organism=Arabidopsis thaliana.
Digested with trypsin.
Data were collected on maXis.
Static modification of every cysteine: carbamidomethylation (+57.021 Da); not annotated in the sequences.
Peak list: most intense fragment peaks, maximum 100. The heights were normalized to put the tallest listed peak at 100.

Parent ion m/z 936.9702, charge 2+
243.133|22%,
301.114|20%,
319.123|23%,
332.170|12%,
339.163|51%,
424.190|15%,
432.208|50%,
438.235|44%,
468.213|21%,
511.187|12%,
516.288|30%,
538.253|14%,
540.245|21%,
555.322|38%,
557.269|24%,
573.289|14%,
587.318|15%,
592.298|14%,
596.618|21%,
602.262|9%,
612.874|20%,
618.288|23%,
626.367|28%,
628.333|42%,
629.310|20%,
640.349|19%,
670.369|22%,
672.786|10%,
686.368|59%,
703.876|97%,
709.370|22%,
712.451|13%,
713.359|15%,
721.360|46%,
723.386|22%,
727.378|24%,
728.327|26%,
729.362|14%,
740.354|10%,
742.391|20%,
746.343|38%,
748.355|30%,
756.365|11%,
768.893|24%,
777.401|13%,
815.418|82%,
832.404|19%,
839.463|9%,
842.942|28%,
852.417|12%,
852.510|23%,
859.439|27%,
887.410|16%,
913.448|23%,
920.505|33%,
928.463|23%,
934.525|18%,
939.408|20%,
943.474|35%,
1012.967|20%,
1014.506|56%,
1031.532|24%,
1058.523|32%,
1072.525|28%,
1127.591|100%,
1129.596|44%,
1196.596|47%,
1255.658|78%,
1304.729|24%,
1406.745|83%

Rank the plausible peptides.
- KIEDSIEQAIQWLEGN (99%)

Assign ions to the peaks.
b10 1127.591
b7 815.418
b11 1255.658
b6 686.368
b9 1014.506
y4 432.208
b12²⁺ 721.360
b11²⁺ 628.333
y6 746.343
b8 943.474
y9 1058.523
y7 859.439
y6-H2O 728.327
b13-H2O²⁺ 768.893
internal-QWLE 557.269
y3 319.123
p-NH3²⁺ 928.463
y8-NH3 913.448
y5 618.288
internal-IE 243.133
y3-H2O 301.114
b5 573.289

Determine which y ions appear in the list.
y3, y4, y5, y6, y7 and y9.

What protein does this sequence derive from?
Heat shock 70 kDa protein 1 (HSP70-1, P22953), residues 575 to 590 (shared; other genes: 1).

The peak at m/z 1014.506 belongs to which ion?
The ion b9 accounts for m/z 1014.506: the first 9 residues (KIEDSIEQA), charge 1+.

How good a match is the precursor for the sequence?
The deviation from the calculated m/z of 936.9705 is -0.4 ppm.